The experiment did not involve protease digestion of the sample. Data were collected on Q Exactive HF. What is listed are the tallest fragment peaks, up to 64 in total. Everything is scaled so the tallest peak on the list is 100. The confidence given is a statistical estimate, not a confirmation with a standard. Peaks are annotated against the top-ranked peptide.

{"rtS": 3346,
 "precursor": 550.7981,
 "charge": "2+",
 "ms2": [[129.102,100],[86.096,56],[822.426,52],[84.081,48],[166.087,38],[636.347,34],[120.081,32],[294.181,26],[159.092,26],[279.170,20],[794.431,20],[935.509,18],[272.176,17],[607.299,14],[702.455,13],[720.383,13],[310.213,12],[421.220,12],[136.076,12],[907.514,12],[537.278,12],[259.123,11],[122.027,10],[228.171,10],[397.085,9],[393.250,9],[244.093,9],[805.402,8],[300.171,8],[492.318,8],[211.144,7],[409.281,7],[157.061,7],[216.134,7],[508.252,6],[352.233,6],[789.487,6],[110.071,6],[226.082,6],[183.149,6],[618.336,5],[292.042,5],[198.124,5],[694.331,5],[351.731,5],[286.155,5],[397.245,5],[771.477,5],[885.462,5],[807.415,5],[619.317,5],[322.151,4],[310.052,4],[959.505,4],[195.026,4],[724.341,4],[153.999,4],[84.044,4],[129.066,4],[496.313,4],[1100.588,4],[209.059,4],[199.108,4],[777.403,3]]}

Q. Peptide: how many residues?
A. The peptide has 9 residues.

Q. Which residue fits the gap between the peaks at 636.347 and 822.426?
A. The interval measures 186.079 and matches tryptophan (W), residue mass 186.079.

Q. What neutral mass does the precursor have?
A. 1099.582 Da, which is the difference m/z − 1.00728 multiplied by 2.

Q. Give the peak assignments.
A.
* 166.087 = y1 +F
* 279.170 = y2 +I
* 885.462 = y7
* 216.134 = b2 +KS
* 537.278 = b5 +PSH
* 636.347 = b6 +V
* 822.426 = b7 +W
* 935.509 = b8 +I
* 198.124 = b2-H2O
* 199.108 = b2-NH3
* 618.336 = b6-H2O
* 619.317 = b6-NH3
* 805.402 = b7-NH3
* 794.431 = a7
* 907.514 = a8
* 1100.588 = p
* 322.151 = internal-PSH
* 421.220 = internal-PSHV
* 607.299 = internal-PSHVW
* 720.383 = internal-PSHVWI
* 84.081 = immonium K-NH3
* 86.096 = immonium L/I
* 110.071 = immonium H
* 120.081 = immonium F
* 159.092 = immonium W

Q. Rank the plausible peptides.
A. KSPSHVWIF (near certain, 99%)

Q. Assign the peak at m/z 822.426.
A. mz=822.426; ion=b7; description=the first 7 residues (KSPSHVW), charge 1+

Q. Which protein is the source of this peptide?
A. Protein furry homolog (FRY, Q5TBA9, Homo sapiens), residues 836 to 844.

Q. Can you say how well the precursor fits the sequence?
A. Compared with the calculated m/z (550.7980), the error amounts to +0.2 ppm.

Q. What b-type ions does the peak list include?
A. b2, b5, b6, b7 and b8.